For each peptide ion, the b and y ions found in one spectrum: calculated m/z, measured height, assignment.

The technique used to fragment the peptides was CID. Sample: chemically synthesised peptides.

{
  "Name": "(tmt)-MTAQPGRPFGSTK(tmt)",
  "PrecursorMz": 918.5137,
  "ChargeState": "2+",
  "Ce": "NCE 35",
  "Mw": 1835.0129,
  "masses": [361.211, 376.276, 462.258, 477.323, 486.268, 511.303, 533.295, 534.795, 564.355, 588.340, 608.329, 621.377, 636.840, 652.370, 661.354, 680.356, 687.888, 730.880, 738.412, 758.407, 768.445, 815.428, 865.498, 971.529, 1021.599, 1078.621, 1175.673, 1215.651, 1272.672, 1303.732, 1359.704, 1374.769, 1460.752, 1475.817],
  "heights": [210, 100, 260, 80, 10, 10, 320, 60, 50, 150, 20, 140, 20, 50, 920, 30, 60, 50, 110, 20, 30, 50, 840, 290, 50, 80, 1000, 50, 30, 100, 30, 150, 60, 240],
  "assignment": ["b1", "y1", "b2", "y2", "b7++", "y7++", "b3", "b8++", "y3", "y9++", "b9++", "y4", "b10++", "y10++", "b4", "b11++", "y11++", "b12++", "y12++", "b5", "y5", "b6", "y6", "b7", "y7", "y8", "y9", "b9", "b10", "y10", "b11", "y11", "b12", "y12"]
}

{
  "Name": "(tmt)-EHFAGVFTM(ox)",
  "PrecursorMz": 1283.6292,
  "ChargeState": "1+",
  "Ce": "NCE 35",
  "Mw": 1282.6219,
  "masses": [359.213, 496.272, 641.296, 643.340, 714.377, 771.399, 788.365, 870.467, 925.424, 1017.536, 1118.583],
  "heights": [10, 140, 10, 290, 320, 350, 30, 1000, 170, 650, 310],
  "assignment": ["b1", "b2", "y6", "b3", "b4", "b5", "y7", "b6", "y8", "b7", "b8"]
}

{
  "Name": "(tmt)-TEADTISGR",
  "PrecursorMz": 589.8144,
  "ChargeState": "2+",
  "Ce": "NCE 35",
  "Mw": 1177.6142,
  "masses": [175.119, 232.140, 319.172, 331.218, 432.257, 460.260, 531.298, 533.304, 646.325, 648.331, 719.368, 747.372, 848.411, 860.456, 947.488, 1004.510],
  "heights": [20, 10, 20, 40, 40, 140, 40, 1000, 930, 30, 140, 110, 80, 120, 60, 70],
  "assignment": ["y1", "y2", "y3", "b1", "y4", "b2", "b3", "y5", "b4", "y6", "y7", "b5", "y8", "b6", "b7", "b8"]
}

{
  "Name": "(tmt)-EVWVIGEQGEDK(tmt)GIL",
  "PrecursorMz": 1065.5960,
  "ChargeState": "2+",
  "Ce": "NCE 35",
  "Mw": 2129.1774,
  "masses": [359.213, 458.281, 544.811, 609.332, 637.843, 644.361, 659.465, 694.385, 743.429, 774.492, 836.959, 856.513, 886.493, 903.535, 913.534, 914.996, 943.507, 960.556, 1000.049, 1042.577, 1088.615, 1170.636, 1217.657, 1227.657, 1274.679, 1356.700, 1387.763, 1471.727, 1486.831, 1672.911, 1771.979, 1886.006],
  "heights": [190, 360, 20, 20, 30, 680, 740, 20, 910, 260, 160, 780, 140, 180, 290, 530, 410, 430, 820, 470, 120, 230, 130, 60, 1000, 110, 670, 520, 260, 260, 60, 20],
  "assignment": ["b1", "b2", "y8++", "y9++", "y10++", "b3", "y4", "y11++", "b4", "y5", "y13++", "b5", "y14++", "y6", "b6", "b12++", "b13++", "y7", "b14++", "b7", "y8", "b8", "y9", "b9", "y10", "b10", "y11", "b11", "y12", "y13", "y14", "b13"]
}

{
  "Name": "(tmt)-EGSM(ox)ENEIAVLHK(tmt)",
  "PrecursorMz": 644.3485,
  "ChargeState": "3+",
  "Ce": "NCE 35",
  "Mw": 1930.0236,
  "masses": [257.171, 313.713, 359.213, 363.247, 376.276, 398.766, 455.308, 503.266, 513.335, 576.851, 626.419, 650.302, 725.487, 778.385, 779.344, 786.916, 796.524, 893.387, 1022.430, 1135.514, 1206.551, 1305.619, 1418.703],
  "heights": [216, 162, 54, 81, 378, 54, 81, 108, 1000, 54, 541, 27, 189, 189, 108, 54, 216, 54, 324, 81, 108, 108, 108],
  "assignment": ["y2++", "y3++", "b1", "y4++", "y1", "y5++", "y6++", "b3", "y2", "y8++", "y3", "b4", "y4", "b12++", "b5", "y12++", "y5", "b6", "b7", "b8", "b9", "b10", "b11"]
}

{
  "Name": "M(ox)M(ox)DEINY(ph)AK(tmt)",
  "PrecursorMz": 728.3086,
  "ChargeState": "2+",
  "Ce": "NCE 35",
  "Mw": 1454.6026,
  "masses": [295.078, 376.276, 402.696, 410.105, 447.313, 459.238, 523.760, 539.148, 581.273, 652.232, 690.343, 766.275, 804.385, 917.469, 1009.304, 1046.512, 1080.341, 1161.539, 1308.574],
  "heights": [90, 530, 30, 100, 630, 20, 40, 320, 30, 340, 470, 100, 1000, 550, 160, 90, 180, 200, 10],
  "assignment": ["b2", "y1", "y4++", "b3", "y2", "y5++", "y6++", "b4", "y7++", "b5", "y3", "b6", "y4", "y5", "b7", "y6", "b8", "y7", "y8"]
}

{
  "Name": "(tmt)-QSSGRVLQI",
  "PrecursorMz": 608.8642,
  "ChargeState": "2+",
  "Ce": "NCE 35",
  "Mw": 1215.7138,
  "masses": [358.229, 373.245, 422.746, 445.261, 479.288, 532.293, 543.317, 589.314, 685.436, 772.468, 859.500, 957.568],
  "heights": [428, 500, 214, 143, 286, 143, 1000, 71, 143, 214, 857, 143],
  "assignment": ["b1", "y3", "b6++", "b2", "b7++", "b3", "b8++", "b4", "y6", "y7", "y8", "b7"]
}

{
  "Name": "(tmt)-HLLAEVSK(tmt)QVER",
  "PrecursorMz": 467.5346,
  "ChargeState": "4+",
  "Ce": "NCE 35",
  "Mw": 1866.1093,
  "masses": [175.119, 240.660, 297.202, 304.162, 332.721, 358.887, 367.229, 397.242, 403.230, 425.580, 444.777, 446.776, 480.313, 488.293, 488.969, 490.292, 500.970, 521.992, 531.289, 537.827, 565.006, 593.397, 602.348, 637.867, 664.434, 668.921, 694.409, 793.477],
  "heights": [10, 60, 260, 20, 140, 30, 210, 230, 30, 50, 50, 70, 380, 290, 170, 20, 20, 10, 60, 290, 20, 140, 290, 1000, 40, 10, 70, 30],
  "assignment": ["y1", "b2++", "b3++", "y2", "b4++", "y7+++", "b1", "b5++", "y3", "y9+++", "y5++", "b6++", "b2", "y6++", "b9+++", "b7++", "y11+++", "b10+++", "y4", "y7++", "b11+++", "b3", "y8++", "y9++", "b4", "b8++", "y10++", "b5"]
}